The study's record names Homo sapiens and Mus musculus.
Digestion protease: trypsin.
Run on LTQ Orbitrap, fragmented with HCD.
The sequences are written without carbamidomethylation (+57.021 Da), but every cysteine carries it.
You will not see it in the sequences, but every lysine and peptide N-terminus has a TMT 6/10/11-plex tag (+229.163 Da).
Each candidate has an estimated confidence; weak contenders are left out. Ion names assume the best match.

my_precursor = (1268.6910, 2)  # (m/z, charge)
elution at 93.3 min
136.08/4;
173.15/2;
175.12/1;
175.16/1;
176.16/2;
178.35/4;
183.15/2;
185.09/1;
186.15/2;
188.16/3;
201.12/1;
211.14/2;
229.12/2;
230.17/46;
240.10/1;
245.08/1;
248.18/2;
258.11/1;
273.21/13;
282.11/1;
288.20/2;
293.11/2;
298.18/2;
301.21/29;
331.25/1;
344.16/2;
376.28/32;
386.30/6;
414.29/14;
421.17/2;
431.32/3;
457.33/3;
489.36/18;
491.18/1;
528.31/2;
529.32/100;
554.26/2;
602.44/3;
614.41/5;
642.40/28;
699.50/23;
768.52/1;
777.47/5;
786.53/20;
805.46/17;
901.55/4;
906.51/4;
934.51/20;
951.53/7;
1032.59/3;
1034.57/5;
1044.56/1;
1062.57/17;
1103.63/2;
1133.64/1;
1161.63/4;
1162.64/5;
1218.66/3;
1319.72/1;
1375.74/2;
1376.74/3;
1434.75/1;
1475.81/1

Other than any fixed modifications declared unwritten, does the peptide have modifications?
No modification to report.

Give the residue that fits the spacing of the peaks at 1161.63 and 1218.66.
The difference is 57.03, which corresponds to glycine (G), residue mass 57.02.

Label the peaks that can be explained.
- y1 +K, 376.28
- y2 +L, 489.36
- y3 +L, 602.44
- y4 +P, 699.50
- y5 +S, 786.53
- y6 +D, 901.55
- y7 +M, 1032.59
- y8 +A, 1103.63
- y11 +GTN, 1375.74
- b1 +A, 301.21
- b2 +I, 414.29
- b3 +D, 529.32
- b4 +I, 642.40
- b5 +Y, 805.46
- b6 +E, 934.51
- b7 +Q, 1062.57
- b8 +V, 1161.63
- b9 +G, 1218.66
- y5-H2O, 768.52
- b7-H2O, 1044.56
- a1, 273.21
- a2, 386.30
- a4, 614.41
- a5, 777.47
- a6, 906.51
- a7, 1034.57
- a8, 1133.64
- int PL-CO, 183.15
- int SP, 185.09
- int ID-CO, 201.12
- int PL, 211.14
- int ID, 229.12
- int EQ-H2O, 240.10
- int EQ, 258.11
- int YE, 293.11
- int SPL, 298.18
- int GTNA, 344.16
- int YEQ, 421.17
- imm Y, 136.08
- whole tag, 230.17
- b8 M+1, 1162.64
- y11 M+1, 1376.74

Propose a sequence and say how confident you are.
  AIDIYEQVGTNAMDSPLLK (confidence 0.99)

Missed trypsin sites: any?
None present.

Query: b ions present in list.
b1, b2, b3, b4, b5, b6, b7, b8 and b9.